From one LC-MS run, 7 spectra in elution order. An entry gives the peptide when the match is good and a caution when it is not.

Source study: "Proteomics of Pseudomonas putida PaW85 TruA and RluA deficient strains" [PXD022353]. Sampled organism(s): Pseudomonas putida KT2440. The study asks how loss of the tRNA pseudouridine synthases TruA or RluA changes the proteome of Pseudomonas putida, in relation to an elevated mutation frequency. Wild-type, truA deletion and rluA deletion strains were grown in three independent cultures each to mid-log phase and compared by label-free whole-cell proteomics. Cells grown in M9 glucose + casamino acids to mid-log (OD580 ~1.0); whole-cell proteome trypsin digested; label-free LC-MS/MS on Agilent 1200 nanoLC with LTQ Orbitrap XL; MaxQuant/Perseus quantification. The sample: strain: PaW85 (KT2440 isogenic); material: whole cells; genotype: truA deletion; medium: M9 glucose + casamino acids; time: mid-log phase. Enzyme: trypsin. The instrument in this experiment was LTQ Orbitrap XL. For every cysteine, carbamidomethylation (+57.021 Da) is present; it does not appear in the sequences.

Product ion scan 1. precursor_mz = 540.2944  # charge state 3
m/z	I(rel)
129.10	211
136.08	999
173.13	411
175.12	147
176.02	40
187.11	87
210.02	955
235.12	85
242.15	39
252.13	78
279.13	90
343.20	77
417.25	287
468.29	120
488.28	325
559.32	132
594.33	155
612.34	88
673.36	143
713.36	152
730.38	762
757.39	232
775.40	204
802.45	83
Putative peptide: QLTPATYIGNAAAQAK with an M+1 precursor
Estimated confidence: very strong, 99%
Monoisotopic mass: 1616.8522 Da
Neutral mass: 1617.861 Da (M+1 peak)
Assignments: 129.10 y1-H2O; 136.08 imm. Y; 242.15 b2; 343.20 b3; 417.25 y4; 488.28 y5; 559.32 y6; 594.33 b6-H2O; 612.34 b6; 673.36 y7; 713.36 y8-NH3; 730.38 y8; 757.39 b7-H2O; 775.40 b7

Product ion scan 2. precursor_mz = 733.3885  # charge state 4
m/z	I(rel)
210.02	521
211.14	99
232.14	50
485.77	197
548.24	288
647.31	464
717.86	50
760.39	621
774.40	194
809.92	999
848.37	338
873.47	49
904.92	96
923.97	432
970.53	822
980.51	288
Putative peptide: ARFSKTEVHYGSALAPMLPILVSNDGR with an M+1 precursor
Estimated confidence: strong, 90%
Monoisotopic mass: 2928.5280 Da
Neutral mass: 2929.525 Da (M+1 peak)
Assignments: 211.14 LP internal; 232.14 y2; 485.77 y9^2; 548.24 y5; 647.31 y6; 717.86 b13^2; 760.39 y7; 774.40 b14^2; 809.92 b15^2; 873.47 y8; 923.97 b17^2; 970.53 y9; 980.51 b18^2

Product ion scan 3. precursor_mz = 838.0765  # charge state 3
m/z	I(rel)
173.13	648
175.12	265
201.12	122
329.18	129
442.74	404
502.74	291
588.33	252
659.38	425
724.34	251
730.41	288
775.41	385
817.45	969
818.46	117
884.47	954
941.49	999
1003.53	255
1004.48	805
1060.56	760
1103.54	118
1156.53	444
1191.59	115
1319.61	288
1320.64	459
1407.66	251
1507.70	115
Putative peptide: RTVGDFVNDVSEMGWSAAVADRK with an M+2 precursor
Estimated confidence: strong, 90%
Monoisotopic mass: 2509.2020 Da
Neutral mass: 2511.208 Da (M+2 peak)
Assignments: 173.13 TV-CO internal; 201.12 TV internal; 329.18 SAAV internal; 502.74 b9^2; 659.38 y6; 730.41 y7; 775.41 b7; 817.45 y8; 1003.53 y9; 1004.48 b9; 1060.56 y10; 1103.54 b10; 1191.59 y11; 1319.61 b12; 1320.64 y12; 1407.66 y13; 1507.70 b14

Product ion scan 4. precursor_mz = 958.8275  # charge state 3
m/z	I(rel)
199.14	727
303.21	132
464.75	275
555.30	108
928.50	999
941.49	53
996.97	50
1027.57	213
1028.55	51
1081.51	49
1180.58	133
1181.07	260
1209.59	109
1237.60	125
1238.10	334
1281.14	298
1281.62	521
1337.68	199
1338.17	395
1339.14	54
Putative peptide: VVLSGGPTGIMQSCMDLVVPYIHDRK with an M+2 precursor
Estimated confidence: weak, 40%
Other candidates: VVLSGGPTGIM[Oxidation]QACMDLVVPYIHDRK with an M+2 precursor (very weak, 25%); VVLSGGPTGIMQ[Deamidated]SCMDLVVPYIHDRK with an M+1 precursor (very weak, 20%)
Neutral mass: 2873.461 Da (M+2 peak)
Assignments under the best match: 199.14 b2; 303.21 y2; 464.75 y7^2; 555.30 y4; 928.50 y7; 1027.57 y8; 1180.58 y20^2; 1237.60 y22^2; 1238.10 y22^2 M+1

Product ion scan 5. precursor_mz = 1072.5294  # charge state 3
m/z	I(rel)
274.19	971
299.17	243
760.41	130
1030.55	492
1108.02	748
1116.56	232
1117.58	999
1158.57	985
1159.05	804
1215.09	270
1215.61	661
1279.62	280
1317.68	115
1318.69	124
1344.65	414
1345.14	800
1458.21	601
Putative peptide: NAIGGLMQ[Deamidated]LTPDMATVQQADGQWRELDVR with an M+1 precursor
Estimated confidence: weak, 50%
Other candidates: NAIGGLMQLTPDMATVQQADGQWRELDVR with an M+2 precursor (very weak, 30%); NAIGGLMQLTPDMATVQQADGQWREVEVR with an M+2 precursor (very weak, 5%)
Neutral mass: 3214.566 Da (M+1 peak)
Assignments under the best match: 274.19 y2; 299.17 b3; 1108.02 y19^2; 1158.57 y20^2; 1215.09 y21^2; 1279.62 y22^2; 1344.65 y11; 1345.14 y23^2

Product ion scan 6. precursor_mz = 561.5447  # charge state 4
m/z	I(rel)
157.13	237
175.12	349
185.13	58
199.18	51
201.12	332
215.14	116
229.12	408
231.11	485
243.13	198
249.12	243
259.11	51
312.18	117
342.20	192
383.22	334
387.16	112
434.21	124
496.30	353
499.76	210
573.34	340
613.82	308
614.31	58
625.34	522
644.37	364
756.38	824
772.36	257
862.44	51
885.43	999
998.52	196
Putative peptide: EFQGKAELLDLLEMELAHR with an M+1 precursor
Estimated confidence: very strong, 98%
Monoisotopic mass: 2241.1464 Da
Neutral mass: 2242.150 Da (M+1 peak)
Assignments: 157.13 LA-CO internal; 175.12 y1; 185.13 LA internal; 201.12 LD-CO internal; 215.14 EL-CO internal; 229.12 LD internal; 243.13 EL internal; 249.12 a2; 259.11 b2-H2O; 312.18 y2; 342.20 LLD internal; 383.22 y3; 387.16 b3-H2O; 434.21 y7-H2O^2; 496.30 y4; 499.76 y8^2; 613.82 y10^2; 614.31 b11-NH3^2; 625.34 y5; 756.38 y6; 772.36 b7-H2O; 885.43 y7; 998.52 y8

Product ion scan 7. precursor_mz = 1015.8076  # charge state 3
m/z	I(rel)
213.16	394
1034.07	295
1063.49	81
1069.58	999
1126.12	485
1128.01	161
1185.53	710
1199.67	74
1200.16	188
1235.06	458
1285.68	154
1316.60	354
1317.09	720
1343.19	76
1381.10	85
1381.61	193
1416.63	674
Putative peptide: VLAEYVDETGSEWGRELSENLDDYVR with an M+1 precursor
Estimated confidence: strong, 90%
Monoisotopic mass: 3043.4047 Da
Neutral mass: 3044.401 Da (M+1 peak)
Assignments: 213.16 b2; 1063.49 y18^2; 1128.01 y19^2; 1185.53 y20^2; 1235.06 y21^2; 1316.60 y22^2; 1381.10 y23^2; 1381.61 y23^2 M+1; 1416.63 y24^2